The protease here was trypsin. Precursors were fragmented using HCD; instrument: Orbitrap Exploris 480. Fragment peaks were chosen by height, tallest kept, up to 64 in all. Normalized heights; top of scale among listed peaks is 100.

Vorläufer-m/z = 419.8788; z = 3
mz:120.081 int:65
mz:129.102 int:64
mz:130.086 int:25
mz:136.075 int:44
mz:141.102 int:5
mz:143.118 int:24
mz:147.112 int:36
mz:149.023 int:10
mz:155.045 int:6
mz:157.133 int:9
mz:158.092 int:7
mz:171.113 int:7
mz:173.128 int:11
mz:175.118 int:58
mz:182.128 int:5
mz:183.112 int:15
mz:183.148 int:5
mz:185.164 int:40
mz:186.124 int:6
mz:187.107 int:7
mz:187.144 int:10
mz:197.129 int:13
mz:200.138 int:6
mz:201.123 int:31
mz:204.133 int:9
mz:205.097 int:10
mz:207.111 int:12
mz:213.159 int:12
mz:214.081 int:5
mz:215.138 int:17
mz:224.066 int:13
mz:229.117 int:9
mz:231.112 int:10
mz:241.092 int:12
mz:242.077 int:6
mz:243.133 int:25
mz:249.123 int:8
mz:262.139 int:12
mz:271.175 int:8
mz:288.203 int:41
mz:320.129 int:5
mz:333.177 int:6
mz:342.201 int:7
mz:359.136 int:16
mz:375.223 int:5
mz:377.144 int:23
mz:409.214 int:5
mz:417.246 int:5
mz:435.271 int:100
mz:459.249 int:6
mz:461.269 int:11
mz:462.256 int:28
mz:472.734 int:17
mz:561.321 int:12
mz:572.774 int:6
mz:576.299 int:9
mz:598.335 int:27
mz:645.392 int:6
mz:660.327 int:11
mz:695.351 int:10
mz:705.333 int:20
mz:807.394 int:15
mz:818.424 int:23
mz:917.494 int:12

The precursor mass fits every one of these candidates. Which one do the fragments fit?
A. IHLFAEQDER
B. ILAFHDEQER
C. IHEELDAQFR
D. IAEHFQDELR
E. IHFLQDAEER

It is D, IAEHFQDELR.

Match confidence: 99%
Matched peaks: 120.081 -> F immonium; 157.133 -> a2; 158.092 -> y1-NH3; 175.118 -> y1; 271.175 -> y2-NH3; 288.203 -> y2; 417.246 -> y3; 472.734 -> y7^2+; 572.774 -> y9^2+; 660.327 -> y5; 807.394 -> y6